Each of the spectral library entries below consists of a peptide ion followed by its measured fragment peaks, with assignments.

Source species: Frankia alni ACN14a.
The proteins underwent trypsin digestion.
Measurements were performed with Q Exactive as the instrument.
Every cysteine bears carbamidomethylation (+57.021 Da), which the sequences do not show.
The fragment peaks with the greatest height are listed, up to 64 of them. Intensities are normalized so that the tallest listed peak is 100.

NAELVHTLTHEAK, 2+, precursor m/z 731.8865
102.06 : 12 [E immonium],
110.07 : 25 [H immonium],
129.10 : 16 [y1-H2O],
147.11 : 16 [y1],
158.09 : 32 [a2],
159.09 : 6,
169.06 : 8 [b2-NH3],
186.09 : 100 [b2],
218.15 : 36 [y2],
239.11 : 7 [int(HT)],
243.13 : 7 [int(EL)],
267.11 : 7 [int(HE)],
298.10 : 9 [b3-NH3],
314.17 : 7 [int(AEL)],
315.13 : 89 [b3],
329.18 : 15 [y3-H2O],
347.19 : 11 [y3],
411.19 : 10 [b4-NH3],
428.21 : 52 [b4],
459.74 : 9 [y8-H2O^2],
468.75 : 14 [y8^2],
484.25 : 18 [y4],
518.28 : 6 [y9^2],
527.28 : 13 [b5],
549.79 : 6 [b10-H2O^2],
558.80 : 7 [b10^2],
574.82 : 11 [y10^2],
582.29 : 8,
585.30 : 21 [y5],
609.31 : 8,
623.32 : 20 [b11^2],
630.34 : 9 [y11-H2O^2],
636.34 : 6 [a6],
639.35 : 13 [y11^2],
653.33 : 7,
658.83 : 13 [b12^2],
664.34 : 12 [b6],
674.86 : 8 [y12^2],
679.86 : 8,
698.38 : 18 [y6],
711.41 : 7,
714.37 : 8,
717.08 : 9,
719.36 : 10,
719.73 : 10,
722.88 : 18 [precursor-H2O^2],
723.38 : 25 [precursor-NH3^2],
725.08 : 26,
725.41 : 27,
725.75 : 16,
765.39 : 9 [b7],
790.39 : 11,
799.43 : 42 [y7],
818.42 : 7,
878.47 : 6 [b8],
918.48 : 18 [y8-H2O],
936.49 : 91 [y8],
961.51 : 8 [b9-H2O],
979.52 : 10 [b9],
1017.56 : 7 [y9-H2O],
1035.56 : 45 [y9],
1148.65 : 20,
1245.62 : 12 [b11],
1277.68 : 11 [y11]
Assignment confidence: firm, 99%